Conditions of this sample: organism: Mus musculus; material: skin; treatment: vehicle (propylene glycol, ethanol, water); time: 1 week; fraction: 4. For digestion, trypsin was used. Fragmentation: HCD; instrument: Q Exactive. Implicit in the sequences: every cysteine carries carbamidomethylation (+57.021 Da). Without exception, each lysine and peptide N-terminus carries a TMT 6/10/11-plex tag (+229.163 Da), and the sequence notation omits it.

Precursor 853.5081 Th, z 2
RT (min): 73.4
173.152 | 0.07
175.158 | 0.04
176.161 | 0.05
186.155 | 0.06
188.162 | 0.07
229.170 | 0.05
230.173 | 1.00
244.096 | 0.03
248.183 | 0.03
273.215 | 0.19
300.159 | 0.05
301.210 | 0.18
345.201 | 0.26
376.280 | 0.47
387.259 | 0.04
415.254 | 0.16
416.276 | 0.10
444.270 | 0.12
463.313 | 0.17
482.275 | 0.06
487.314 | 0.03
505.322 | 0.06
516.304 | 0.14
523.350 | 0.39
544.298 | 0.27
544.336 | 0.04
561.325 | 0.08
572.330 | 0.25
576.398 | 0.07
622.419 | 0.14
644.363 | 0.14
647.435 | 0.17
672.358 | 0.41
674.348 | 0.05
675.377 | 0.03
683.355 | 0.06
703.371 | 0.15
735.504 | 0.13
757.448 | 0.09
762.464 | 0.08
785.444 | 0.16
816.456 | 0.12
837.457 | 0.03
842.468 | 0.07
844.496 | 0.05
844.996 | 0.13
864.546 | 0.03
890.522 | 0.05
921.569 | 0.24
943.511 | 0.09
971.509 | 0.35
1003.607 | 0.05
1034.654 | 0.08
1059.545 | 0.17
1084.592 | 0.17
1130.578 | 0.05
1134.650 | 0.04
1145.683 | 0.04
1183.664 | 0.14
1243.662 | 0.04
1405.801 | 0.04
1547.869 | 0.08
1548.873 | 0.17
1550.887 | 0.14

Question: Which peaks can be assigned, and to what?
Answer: 230.173 is cleaved tag | 244.096 is int NE | 273.215 is a1 | 300.159 is int IGE | 301.210 is b1 | 376.280 is y1 | 387.259 is a2 | 415.254 is b2 | 516.304 is a3 | 523.350 is y2 | 544.298 is b3 | 622.419 is y3 | 644.363 is a4 | 672.358 is b4 | 735.504 is y4 | 757.448 is a5 | 785.444 is b5 | 842.468 is b6 | 844.496 is precursor-H2O++ | 844.996 is precursor-NH3++ | 864.546 is y5 | 921.569 is y6 | 943.511 is a7 | 971.509 is b7 | 1034.654 is y7 | 1084.592 is b8 | 1145.683 is y8-NH3 | 1183.664 is b9 | 1405.801 is y10

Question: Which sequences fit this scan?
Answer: ANEQIGELVFK (secure)

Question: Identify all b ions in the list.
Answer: b1, b2, b3, b4, b5, b6, b7, b8 and b9.